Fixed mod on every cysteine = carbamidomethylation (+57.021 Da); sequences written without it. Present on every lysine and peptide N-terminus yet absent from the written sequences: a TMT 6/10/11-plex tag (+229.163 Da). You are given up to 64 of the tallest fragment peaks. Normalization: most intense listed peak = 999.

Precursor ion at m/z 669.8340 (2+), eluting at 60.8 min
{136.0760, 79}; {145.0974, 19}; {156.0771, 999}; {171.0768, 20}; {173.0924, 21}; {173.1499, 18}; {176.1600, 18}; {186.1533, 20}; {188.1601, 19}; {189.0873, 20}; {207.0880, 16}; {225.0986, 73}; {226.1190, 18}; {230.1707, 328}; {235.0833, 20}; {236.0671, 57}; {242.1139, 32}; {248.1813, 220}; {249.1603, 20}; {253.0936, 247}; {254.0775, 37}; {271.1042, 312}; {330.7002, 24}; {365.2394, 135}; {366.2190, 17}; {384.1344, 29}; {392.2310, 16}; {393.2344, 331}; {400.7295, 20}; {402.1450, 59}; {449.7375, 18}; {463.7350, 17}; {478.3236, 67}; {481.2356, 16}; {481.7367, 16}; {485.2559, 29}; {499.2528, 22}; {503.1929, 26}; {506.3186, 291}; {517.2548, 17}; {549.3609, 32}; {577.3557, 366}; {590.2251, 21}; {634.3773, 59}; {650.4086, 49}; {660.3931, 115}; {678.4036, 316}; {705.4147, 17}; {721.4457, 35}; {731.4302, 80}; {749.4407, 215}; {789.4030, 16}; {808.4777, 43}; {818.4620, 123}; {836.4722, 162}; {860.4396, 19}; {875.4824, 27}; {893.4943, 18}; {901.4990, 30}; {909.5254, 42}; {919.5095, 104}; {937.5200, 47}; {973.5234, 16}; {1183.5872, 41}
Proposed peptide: YLATASTMDH
P(correct): 0.99
Modifications: only the fixed ones | Formula: C55[13C]4H92N13[15N]O19S | Error: +3.4 ppm | Matched intensity: 83% | Bond coverage: 9 of 9 | Protein: Myelin basic protein (Mbp, P04370) | Specificity: one end was not made by the enzyme | Residues whose order the peaks leave open: none
What each peak is: y1 = 156.0771, b3 = 577.3557, b1 = 393.2344, intact tag = 230.1707, b4 = 678.4036, y2 = 271.1042, b2 = 506.3186, y2-H2O = 253.0936, b5 = 749.4407, b6 = 836.4722, a1 = 365.2394, b6-H2O = 818.4620, b4-H2O = 660.3931, b7-H2O = 919.5095, b5-H2O = 731.4302, imm Y = 136.0760, a2 = 478.3236, y3 = 402.1450, a4 = 650.4086, b7 = 937.5200, a6 = 808.4777, a7 = 909.5254, b9 = 1183.5872, a5 = 721.4457, a3 = 549.3609, y3-H2O = 384.1344, y4 = 503.1929, y5 = 590.2251, int(AT) = 173.0924, int(ST) = 189.0873, int(ST-H2O) = 171.0768, int(AT-CO) = 145.0974

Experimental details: Source organism: Mus musculus. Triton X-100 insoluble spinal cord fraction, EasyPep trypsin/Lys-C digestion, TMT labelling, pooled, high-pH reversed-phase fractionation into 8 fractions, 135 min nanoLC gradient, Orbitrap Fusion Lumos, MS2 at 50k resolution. Sample details: material: spinal cord, Triton X-100 insoluble fraction; extract: 0.5% Triton X-100 insoluble fraction. Protease used: trypsin. Acquisition was done on Orbitrap Fusion Lumos.